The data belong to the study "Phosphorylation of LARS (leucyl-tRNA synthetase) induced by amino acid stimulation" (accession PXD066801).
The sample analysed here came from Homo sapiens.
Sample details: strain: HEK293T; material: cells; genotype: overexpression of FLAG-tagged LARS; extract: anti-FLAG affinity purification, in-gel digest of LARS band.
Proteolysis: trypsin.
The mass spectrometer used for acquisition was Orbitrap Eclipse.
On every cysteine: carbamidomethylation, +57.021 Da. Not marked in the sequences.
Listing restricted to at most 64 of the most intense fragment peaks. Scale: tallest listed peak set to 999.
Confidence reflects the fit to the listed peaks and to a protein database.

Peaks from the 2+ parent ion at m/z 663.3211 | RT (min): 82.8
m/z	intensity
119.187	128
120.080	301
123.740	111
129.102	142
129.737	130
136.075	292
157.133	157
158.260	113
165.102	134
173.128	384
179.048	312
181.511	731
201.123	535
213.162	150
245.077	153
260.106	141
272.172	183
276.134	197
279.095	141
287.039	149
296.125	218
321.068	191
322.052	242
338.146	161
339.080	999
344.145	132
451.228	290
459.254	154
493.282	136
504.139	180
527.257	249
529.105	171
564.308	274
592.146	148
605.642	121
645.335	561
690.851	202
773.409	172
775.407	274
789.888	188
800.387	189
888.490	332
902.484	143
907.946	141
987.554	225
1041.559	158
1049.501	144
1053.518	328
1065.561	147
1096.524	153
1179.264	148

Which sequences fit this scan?
AHEILPNLVCC (0.99)

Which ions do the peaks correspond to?
ion	m/z
y(2)	339.080
b(8)	888.490
y(1)	179.048
b(4)	451.228
b(5)	564.308
b(7)	775.407
b(9)	987.554
y(2)-H2O	321.068
b(3)	338.146

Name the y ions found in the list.
y1 and y2.

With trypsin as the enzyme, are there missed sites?
None present.

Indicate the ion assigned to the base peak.
m/z 339.080 corresponds to y(2), i.e. the last 2 residues (CC), charge 1+.

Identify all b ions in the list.
b3, b4, b5, b7, b8 and b9.